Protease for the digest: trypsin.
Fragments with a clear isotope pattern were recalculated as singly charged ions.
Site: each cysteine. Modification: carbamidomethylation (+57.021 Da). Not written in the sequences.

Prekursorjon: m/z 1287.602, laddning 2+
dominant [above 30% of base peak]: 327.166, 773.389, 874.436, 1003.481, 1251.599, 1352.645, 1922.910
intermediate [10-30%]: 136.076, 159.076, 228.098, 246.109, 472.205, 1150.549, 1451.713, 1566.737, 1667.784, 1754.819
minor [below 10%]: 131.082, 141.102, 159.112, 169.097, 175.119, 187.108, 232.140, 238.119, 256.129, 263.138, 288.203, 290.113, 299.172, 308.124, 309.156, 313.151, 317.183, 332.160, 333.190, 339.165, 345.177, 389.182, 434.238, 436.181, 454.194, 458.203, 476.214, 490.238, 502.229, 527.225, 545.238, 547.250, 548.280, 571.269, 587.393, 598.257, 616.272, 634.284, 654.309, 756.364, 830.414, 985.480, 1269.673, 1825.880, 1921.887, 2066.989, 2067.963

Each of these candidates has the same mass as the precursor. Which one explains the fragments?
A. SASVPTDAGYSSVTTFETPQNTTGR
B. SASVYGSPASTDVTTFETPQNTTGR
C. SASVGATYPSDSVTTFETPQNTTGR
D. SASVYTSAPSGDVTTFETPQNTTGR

Best fit: B
Matches among the b and y ions: 15 for A, 19 for B, 15 for C and 17 for D.

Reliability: confident, 99%
Annotated peaks:
773.389	y7
1922.910	y18
1352.645	y12
874.436	y8
327.166	b4-H2O
1251.599	y11
1003.481	y9
228.098	b3-H2O
1451.713	y13
472.205	internal PASTD
1150.549	y10
1566.737	y14
1754.819	y16
246.109	b3
1667.784	y15
136.076	immonium Y
159.076	b2
232.140	y2
256.129	internal SPA
175.119	y1
333.190	y3
345.177	b4
548.280	y5
434.238	y4
169.097	internal PA
238.119	internal SPA-H2O
756.364	y7-NH3
317.183	a4
571.269	internal PASTDV
308.124	internal YGS
634.284	b7-H2O
159.112	internal SV-CO
141.102	internal PA-CO
290.113	internal YGS-H2O
131.082	a2
187.108	internal SV
263.138	internal VY
313.151	internal GSPA
547.250	b6-H2O